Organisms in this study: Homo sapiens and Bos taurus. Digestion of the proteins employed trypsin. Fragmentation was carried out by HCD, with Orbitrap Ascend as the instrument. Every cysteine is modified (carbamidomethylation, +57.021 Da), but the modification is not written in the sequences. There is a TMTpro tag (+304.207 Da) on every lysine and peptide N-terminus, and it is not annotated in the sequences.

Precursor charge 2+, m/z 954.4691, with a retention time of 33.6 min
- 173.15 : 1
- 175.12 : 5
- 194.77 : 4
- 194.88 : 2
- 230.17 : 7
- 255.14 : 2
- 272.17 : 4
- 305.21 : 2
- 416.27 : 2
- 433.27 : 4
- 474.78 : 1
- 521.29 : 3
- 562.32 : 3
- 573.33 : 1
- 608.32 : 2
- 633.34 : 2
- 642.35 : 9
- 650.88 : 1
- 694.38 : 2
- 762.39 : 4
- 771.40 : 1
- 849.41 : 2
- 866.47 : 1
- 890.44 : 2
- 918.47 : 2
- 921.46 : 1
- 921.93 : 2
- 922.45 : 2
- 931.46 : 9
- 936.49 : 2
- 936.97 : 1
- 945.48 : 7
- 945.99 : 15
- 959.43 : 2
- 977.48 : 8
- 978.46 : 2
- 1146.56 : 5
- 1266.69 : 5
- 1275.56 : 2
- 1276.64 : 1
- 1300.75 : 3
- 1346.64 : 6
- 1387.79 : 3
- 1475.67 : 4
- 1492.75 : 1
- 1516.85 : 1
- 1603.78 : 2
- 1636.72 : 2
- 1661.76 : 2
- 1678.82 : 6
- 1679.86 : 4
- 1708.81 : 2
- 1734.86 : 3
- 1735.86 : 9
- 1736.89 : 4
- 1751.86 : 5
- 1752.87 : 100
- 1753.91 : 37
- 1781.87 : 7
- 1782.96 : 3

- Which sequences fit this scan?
  QEAESQPCTSTLPR
Confidence: 0.99

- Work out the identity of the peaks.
  175.12 is y1, 272.17 is y2, 573.33 is y5, 931.46 is y8, 1146.56 is y10, 1346.64 is y12, 1475.67 is y13, 433.27 is b1, 562.32 is b2, 633.34 is b3, 762.39 is b4, 849.41 is b5, 977.48 is b6, 255.14 is y2-NH3, 945.48 is parent-H2O++, 945.99 is parent-H2O++ isotope